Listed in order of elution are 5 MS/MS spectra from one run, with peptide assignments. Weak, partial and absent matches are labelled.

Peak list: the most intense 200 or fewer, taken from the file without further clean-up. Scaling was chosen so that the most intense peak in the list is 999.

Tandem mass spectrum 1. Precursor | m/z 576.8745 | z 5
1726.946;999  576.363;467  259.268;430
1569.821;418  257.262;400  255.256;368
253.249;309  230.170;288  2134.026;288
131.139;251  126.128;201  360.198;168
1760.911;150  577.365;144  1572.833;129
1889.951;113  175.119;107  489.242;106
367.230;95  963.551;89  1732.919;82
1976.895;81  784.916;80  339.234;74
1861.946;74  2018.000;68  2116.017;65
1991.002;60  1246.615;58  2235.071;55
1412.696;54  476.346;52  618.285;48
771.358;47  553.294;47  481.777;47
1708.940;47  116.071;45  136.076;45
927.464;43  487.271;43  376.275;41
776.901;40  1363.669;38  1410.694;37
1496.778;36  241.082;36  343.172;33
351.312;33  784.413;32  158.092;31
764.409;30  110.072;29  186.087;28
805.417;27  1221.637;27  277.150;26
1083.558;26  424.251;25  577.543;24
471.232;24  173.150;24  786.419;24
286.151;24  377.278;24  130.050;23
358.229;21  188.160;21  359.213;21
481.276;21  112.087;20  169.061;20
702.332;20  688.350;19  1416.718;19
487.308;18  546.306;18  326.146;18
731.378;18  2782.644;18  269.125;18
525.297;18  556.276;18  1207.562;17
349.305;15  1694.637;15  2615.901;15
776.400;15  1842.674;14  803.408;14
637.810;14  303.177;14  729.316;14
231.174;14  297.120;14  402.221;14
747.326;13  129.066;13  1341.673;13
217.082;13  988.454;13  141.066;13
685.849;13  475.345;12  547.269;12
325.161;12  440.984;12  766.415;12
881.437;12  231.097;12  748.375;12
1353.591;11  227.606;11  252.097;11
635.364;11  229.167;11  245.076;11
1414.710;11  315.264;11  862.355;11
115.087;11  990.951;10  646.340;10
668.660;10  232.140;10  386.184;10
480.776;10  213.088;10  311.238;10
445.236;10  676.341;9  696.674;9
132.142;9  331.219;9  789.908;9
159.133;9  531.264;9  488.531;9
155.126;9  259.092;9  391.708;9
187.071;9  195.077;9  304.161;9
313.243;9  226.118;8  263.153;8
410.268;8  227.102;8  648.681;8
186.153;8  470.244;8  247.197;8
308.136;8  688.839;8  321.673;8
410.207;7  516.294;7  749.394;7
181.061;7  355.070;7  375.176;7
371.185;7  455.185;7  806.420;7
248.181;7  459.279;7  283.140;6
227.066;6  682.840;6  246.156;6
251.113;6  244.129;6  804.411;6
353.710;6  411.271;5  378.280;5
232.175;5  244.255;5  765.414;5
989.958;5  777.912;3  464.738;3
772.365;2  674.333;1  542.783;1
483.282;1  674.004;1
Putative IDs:
* [+229.1629]-HGEW[+31.9898]RPSYEK[+229.1629]EEDEEEGQR: 90%
Peak identities:
175.119 y1
303.177 y2
360.198 y3
489.242 y4
618.285 y5
747.326 y6
862.355 y7
367.230 b1
424.251 b2
553.294 b3
277.150 b3^2
771.358 b4
386.184 b4^2
927.464 b5
556.276 b7^2
371.185 b7^3
637.810 b8^2
702.332 b9^2
1760.911 b10
1889.951 b11
2134.026 b13
158.092 y1-NH3
286.151 y2-NH3
343.172 y3-NH3
471.232 y4-H2O
729.316 y6-H2O
547.269 b7-H2O^2
2116.017 b13-H2O
339.234 a1
525.297 a3
1732.919 a10
731.378 int(K[+229.1629]EED)
110.072 imm(H)
112.087 imm(R-NH3)
136.076 imm(Y)
230.170 whole tag
126.128 reporter
131.139 reporter
132.142 reporter isotope
231.174 whole tag isotope
232.175 whole tag 2nd isotope
772.365 b4 isotope

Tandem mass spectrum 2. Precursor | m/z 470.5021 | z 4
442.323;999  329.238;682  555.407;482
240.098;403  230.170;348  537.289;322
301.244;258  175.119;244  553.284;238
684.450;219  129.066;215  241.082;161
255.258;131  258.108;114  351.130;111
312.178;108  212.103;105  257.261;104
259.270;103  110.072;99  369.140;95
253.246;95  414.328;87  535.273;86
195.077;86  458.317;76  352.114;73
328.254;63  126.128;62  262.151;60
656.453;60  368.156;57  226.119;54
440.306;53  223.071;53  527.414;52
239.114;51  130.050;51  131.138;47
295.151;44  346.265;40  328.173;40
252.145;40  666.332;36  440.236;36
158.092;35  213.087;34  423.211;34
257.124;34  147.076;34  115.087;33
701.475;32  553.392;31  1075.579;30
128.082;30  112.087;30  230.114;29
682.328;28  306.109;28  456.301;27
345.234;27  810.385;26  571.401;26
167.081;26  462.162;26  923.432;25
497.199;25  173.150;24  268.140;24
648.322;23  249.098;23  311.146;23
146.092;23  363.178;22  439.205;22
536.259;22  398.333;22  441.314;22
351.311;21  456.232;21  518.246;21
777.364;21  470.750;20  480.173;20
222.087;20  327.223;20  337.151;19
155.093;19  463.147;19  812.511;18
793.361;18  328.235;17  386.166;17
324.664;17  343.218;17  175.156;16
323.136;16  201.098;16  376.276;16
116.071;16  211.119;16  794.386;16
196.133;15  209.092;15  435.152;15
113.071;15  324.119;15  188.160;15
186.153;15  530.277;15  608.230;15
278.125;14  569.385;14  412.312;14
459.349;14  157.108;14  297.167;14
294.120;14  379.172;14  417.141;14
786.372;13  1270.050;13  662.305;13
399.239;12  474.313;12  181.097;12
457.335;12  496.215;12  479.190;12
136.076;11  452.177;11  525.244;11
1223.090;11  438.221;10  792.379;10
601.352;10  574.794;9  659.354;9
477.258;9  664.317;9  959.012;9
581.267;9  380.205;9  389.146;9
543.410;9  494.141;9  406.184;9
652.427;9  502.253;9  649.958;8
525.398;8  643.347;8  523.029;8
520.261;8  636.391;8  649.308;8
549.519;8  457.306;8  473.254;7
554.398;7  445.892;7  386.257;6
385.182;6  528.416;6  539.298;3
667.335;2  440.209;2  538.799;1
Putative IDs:
* [+229.1629]-VLLEQQEQEPQH[+15.9949]R: 35%
* [+229.1629]-VLLEQQEQEP[+15.9949]QHR: 35%
Peak identities for the first candidate:
175.119 y1
328.173 y2
456.232 y3
553.284 y4
682.328 y5
810.385 y6
329.238 b1
442.323 b2
555.407 b3
684.450 b4
812.511 b5
157.108 y1-H2O
158.092 y1-NH3
311.146 y2-NH3
438.221 y3-H2O
439.205 y3-NH3
535.273 y4-H2O
536.259 y4-NH3
664.317 y5-H2O
792.379 y6-H2O
793.361 y6-NH3
525.244 y8-H2O^2
301.244 a1
414.328 a2
527.414 a3
656.453 a4
226.119 int(PQ)
230.114 int(EQ-CO)
240.098 int(EQ-H2O)
257.124 int(QQ)
258.108 int(EQ)
368.156 int(EQQ-H2O)
379.172 int(PQH[+15.9949])
386.166 int(EQQ)
110.072 imm(H)
112.087 imm(R-NH3)
230.170 whole tag
126.128 reporter
131.138 reporter
440.209 y3-NH3 isotope
528.416 a3 isotope

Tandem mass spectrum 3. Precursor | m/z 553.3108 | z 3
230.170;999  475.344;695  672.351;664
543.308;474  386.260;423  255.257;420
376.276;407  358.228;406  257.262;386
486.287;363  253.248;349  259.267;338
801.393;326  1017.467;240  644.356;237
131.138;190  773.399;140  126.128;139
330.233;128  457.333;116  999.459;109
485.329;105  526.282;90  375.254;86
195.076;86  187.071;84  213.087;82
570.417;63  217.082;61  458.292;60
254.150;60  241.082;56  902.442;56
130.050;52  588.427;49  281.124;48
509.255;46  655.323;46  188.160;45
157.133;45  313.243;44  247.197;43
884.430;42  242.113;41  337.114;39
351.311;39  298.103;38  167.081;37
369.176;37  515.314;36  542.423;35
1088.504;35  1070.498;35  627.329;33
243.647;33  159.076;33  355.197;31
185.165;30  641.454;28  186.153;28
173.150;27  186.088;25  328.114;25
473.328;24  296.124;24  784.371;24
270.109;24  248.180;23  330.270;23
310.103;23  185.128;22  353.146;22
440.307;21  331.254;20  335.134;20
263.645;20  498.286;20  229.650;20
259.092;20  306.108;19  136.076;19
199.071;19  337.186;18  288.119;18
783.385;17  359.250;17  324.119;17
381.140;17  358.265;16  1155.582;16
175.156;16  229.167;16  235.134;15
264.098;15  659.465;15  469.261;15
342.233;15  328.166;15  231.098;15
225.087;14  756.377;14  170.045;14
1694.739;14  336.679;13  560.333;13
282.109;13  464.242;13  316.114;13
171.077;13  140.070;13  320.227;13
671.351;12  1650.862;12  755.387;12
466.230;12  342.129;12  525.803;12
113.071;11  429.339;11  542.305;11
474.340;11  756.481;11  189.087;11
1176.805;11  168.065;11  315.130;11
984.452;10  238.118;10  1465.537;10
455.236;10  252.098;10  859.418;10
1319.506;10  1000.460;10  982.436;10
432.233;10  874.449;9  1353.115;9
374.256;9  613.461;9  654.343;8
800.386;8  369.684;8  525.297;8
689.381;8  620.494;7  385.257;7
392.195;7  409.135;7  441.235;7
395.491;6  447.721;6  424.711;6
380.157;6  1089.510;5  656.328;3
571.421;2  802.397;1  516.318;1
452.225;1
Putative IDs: unidentified

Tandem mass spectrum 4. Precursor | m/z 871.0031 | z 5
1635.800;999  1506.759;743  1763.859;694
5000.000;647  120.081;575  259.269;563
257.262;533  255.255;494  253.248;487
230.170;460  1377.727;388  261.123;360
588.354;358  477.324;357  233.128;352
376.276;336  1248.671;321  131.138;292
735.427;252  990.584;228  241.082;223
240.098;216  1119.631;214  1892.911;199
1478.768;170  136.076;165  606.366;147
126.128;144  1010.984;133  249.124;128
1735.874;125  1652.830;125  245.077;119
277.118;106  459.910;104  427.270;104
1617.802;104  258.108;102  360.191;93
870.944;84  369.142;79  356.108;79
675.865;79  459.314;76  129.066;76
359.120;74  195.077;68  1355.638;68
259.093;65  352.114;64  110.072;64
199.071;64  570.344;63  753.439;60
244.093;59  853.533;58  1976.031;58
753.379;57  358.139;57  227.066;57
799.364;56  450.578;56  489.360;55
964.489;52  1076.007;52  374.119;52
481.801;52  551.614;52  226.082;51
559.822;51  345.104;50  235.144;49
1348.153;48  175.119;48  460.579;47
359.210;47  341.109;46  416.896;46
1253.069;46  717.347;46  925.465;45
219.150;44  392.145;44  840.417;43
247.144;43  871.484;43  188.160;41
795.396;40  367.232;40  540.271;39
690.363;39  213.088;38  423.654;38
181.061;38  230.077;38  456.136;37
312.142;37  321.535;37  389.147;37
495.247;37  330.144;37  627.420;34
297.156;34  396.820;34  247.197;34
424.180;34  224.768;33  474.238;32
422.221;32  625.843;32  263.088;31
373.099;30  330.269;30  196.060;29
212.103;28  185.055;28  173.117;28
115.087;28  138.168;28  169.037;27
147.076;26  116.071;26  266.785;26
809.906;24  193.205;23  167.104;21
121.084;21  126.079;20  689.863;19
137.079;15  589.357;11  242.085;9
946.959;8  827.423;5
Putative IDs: no peptide assigned

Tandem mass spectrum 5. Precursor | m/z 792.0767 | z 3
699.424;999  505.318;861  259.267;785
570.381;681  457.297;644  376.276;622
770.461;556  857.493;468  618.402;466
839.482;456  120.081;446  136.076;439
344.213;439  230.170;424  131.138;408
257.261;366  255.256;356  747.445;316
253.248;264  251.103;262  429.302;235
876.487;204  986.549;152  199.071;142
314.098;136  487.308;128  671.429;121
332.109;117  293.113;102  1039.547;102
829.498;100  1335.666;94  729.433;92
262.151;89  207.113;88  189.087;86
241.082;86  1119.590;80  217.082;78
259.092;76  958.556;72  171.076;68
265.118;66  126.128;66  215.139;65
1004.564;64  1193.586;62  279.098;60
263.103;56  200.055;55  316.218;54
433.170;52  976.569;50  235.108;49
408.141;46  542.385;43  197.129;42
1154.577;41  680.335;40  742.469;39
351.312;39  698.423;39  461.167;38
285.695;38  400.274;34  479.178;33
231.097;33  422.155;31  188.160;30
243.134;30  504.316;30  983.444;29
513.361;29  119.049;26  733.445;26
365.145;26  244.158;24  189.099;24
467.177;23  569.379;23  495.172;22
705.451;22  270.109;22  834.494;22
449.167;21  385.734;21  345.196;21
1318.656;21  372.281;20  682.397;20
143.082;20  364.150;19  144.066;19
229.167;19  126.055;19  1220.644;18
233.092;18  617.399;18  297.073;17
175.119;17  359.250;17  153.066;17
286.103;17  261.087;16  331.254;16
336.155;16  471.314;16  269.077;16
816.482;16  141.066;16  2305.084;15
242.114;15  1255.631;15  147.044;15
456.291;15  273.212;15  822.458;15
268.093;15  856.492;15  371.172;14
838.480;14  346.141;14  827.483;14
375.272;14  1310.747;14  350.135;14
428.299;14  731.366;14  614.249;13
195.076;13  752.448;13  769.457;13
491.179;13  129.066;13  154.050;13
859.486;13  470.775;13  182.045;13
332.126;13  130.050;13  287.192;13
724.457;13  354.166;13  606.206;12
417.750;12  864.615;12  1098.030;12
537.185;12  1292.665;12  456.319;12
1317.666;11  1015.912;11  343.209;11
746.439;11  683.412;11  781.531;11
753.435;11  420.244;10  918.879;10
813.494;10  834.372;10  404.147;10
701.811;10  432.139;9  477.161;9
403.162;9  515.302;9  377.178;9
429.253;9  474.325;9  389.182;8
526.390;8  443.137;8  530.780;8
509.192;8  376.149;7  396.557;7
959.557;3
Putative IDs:
* [+229.1629]-NILEASFN[+0.9840]TDYEEIEK[+229.1629]: 98%
Peak identities:
376.276 y1
505.318 y2
618.402 y3
747.445 y4
876.487 y5
1039.547 y6
1154.577 y7
1255.631 y8
344.213 b1
457.297 b2
570.381 b3
699.424 b4
770.461 b5
857.493 b6
1004.564 b7
1119.590 b8
1220.644 b9
1335.666 b10
359.250 y1-NH3
487.308 y2-H2O
244.158 y2-H2O^2
729.433 y4-H2O
682.397 b4-NH3
752.448 b5-H2O
753.435 b5-NH3
839.482 b6-H2O
986.549 b7-H2O
316.218 a1
429.302 a2
542.385 a3
671.429 a4
742.469 a5
829.498 a6
976.569 a7
189.087 int(N[+0.9840]T-CO)
199.071 int(N[+0.9840]T-H2O)
207.113 int(SF-CO)
215.139 int(LE-CO)
217.082 int(N[+0.9840]T)
231.097 int(EE-CO)
235.108 int(SF)
241.082 int(EE-H2O)
243.134 int(LE)
251.103 int(DY-CO)
259.092 int(EE)
263.103 int(FN[+0.9840])
265.118 int(YE-CO)
279.098 int(DY)
293.113 int(YE)
314.098 int(N[+0.9840]TD-H2O)
332.109 int(N[+0.9840]TD)
332.126 int(SFN[+0.9840]-H2O)
346.141 int(FN[+0.9840]T-H2O)
350.135 int(SFN[+0.9840])
364.150 int(FN[+0.9840]T)
404.147 int(YEE-H2O)
408.141 int(DYE)
422.155 int(YEE)
479.178 int(FN[+0.9840]TD)
495.172 int(N[+0.9840]TDY)
537.185 int(DYEE)
120.081 imm(F)
136.076 imm(Y)
230.170 whole tag
126.128 reporter
131.138 reporter

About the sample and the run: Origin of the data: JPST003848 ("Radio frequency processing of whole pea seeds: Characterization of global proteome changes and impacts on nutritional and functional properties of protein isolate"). Sample organism: Lathyrus oleraceus subsp. oleraceus. Sample details: material: seed protein isolate. Protease: trypsin. Acquisition was done on Q Exactive.